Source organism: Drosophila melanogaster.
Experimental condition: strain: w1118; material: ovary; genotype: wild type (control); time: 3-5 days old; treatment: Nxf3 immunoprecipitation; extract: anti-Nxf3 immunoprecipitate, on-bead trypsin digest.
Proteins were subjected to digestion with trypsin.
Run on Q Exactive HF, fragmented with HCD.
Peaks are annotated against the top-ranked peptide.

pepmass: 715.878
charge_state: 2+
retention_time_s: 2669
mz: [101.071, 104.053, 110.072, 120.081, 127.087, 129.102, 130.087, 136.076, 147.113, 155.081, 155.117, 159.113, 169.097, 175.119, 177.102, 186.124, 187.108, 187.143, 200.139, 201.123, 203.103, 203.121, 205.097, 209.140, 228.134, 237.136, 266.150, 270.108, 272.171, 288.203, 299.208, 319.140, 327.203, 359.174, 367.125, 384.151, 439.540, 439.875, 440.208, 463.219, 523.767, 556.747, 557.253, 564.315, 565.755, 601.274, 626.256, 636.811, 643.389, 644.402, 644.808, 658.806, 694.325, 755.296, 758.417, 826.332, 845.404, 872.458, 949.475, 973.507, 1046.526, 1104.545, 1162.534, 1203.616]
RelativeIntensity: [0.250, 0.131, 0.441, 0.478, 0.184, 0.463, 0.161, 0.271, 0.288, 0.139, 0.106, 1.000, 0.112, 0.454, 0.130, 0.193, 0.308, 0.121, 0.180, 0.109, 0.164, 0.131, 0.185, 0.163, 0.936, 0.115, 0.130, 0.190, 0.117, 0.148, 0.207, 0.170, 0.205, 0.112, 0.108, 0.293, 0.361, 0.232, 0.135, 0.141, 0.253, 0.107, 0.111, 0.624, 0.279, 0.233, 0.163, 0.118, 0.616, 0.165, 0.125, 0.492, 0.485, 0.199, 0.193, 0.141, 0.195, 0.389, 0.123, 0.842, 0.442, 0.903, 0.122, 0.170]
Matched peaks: Imm-M 104.053, y1 175.119, a3 200.139, b3 228.134, y2 288.203, a4 299.208, b4 327.203, y6 643.389, y7 758.417, y8 872.458, y9 973.507, y10 1104.545, y11 1203.616
Best hit: GGIVMTNDGNAILR
Probability: 99%
Alternative assignments: n/a
PTMs: none
Molecular formula: C59H103N19O20S
Calculated mass: 1429.7347 Da
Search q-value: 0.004
From protein: T-complex protein 1 subunit gamma (CCT3, P48605)
Protein's organism: Drosophila melanogaster
Termini: one end was not made by the enzyme